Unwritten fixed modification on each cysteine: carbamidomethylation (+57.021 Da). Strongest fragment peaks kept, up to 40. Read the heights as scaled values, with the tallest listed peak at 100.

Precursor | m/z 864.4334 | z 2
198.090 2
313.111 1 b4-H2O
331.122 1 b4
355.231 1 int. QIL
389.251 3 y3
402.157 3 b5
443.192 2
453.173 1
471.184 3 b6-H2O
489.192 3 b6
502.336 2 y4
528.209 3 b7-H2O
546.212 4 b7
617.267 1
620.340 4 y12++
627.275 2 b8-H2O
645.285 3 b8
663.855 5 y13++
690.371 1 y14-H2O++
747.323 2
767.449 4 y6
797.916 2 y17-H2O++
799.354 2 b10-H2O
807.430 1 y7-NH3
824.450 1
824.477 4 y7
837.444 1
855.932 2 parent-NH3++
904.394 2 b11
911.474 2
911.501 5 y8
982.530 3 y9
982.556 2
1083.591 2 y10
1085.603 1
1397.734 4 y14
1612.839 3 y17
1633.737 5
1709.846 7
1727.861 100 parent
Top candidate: DGGTASGVTASGHQILTR
Est. probability: 99%
Calculated mass: 1726.8598 Da; Cleavages seen: 12 of 17; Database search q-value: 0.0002; Protein: PEP-CTERM sorting domain-containing protein (Amuc_1333, B2UKN4); Protein positions: 182-199

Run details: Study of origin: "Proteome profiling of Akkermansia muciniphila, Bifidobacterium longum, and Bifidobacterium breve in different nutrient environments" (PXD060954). Origin (species): Akkermansia muciniphila ATCC BAA-835. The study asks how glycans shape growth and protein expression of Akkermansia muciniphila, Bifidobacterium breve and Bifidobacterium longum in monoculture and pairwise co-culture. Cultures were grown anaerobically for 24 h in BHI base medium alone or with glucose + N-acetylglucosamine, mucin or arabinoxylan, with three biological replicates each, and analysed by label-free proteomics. The sample: strain: ATCC BAA-835; treatment: monoculture; medium: BHI base medium; material: cell pellet; time: 24 h. The proteins were cleaved with trypsin. The instrument in this experiment was timsTOF Pro.